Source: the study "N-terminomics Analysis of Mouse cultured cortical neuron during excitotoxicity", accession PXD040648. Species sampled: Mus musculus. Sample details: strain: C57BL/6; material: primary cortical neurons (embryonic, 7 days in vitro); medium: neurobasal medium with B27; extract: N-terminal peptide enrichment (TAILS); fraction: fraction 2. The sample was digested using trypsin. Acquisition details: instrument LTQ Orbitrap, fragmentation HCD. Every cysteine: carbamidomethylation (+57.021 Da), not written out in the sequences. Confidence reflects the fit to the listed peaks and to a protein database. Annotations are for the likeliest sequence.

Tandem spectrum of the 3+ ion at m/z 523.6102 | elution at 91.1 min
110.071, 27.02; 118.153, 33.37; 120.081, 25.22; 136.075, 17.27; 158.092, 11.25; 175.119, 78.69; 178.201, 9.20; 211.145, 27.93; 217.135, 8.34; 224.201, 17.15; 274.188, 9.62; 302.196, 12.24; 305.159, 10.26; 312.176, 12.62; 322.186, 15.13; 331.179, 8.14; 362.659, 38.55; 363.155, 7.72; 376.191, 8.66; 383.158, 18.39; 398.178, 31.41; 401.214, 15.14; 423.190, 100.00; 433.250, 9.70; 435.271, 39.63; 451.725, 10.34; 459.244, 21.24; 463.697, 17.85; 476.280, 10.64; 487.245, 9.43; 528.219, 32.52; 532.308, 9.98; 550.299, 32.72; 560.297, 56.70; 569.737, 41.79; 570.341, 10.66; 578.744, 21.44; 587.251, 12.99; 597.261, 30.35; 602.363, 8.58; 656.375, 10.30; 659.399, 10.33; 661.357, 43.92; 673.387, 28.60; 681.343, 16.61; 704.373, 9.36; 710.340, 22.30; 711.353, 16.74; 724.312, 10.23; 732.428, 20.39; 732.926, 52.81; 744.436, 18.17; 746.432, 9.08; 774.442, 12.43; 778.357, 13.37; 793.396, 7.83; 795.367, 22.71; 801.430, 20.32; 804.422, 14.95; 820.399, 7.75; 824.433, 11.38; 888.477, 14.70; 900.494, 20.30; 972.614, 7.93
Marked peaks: 120.08 = immonium F, 158.09 = y1-NH3+, 175.12 = y1+, 305.16 = y2-NH3+, 322.19 = y2+, 331.18 = b5++, 435.27 = y3+, 532.31 = b4+, 550.30 = y4+, 661.36 = b5+, 681.34 = y5+, 774.44 = b6+, 778.36 = y6-NH3+, 795.37 = y6+, 888.48 = b7+
Proposed sequence: [Dimethyl]-AK[Dimethyl]FEELNMDLFR, probability 90%
Modifications: dimethylation on the N-terminus and dimethylation on K2
Theoretical neutral mass: 1567.8068 Da
Mass error: +1.2 ppm
Matched intensity: 26%
Bond coverage: 8 of 11
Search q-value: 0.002
Protein match: Endoplasmic reticulum chaperone BiP (Hspa5, P20029)
Residues: 326-337
Taxon: Mus musculus